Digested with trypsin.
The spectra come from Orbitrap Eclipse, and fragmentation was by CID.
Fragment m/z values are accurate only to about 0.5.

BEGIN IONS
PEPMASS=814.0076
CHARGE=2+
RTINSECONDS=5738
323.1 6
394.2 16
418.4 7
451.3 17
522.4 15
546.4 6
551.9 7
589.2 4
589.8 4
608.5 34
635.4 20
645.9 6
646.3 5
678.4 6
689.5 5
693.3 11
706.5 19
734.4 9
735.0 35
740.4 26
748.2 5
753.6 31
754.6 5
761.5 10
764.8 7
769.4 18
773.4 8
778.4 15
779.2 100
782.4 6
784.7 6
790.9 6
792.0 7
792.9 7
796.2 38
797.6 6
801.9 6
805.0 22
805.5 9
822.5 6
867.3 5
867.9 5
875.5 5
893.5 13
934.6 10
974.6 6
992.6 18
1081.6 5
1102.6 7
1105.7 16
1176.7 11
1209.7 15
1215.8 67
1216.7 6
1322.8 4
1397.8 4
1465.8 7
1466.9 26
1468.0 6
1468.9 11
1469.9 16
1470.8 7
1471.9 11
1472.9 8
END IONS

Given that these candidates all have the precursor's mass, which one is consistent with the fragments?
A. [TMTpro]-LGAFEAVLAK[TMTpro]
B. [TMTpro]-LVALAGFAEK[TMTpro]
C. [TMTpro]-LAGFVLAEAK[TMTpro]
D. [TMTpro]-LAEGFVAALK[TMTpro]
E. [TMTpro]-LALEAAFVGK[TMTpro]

[TMTpro]-LGAFEAVLAK[TMTpro], listed as A. Count of matched b and y ions: 16 for A, 4 for B, 11 for C, 9 for D and 5 for E.

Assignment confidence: 0.99
Peaks accounted for: 418.4 [b1] | 451.3 [y1] | 522.4 [y2] | 546.4 [b3] | 635.4 [y3] | 693.3 [b4] | 734.4 [y4] | 805.0 [precursor-H2O^2+] | 822.5 [b5] | 875.5 [b6-H2O] | 893.5 [b6] | 934.6 [y6] | 974.6 [b7-H2O] | 992.6 [b7] | 1081.6 [y7] | 1105.7 [b8] | 1176.7 [b9] | 1209.7 [y9]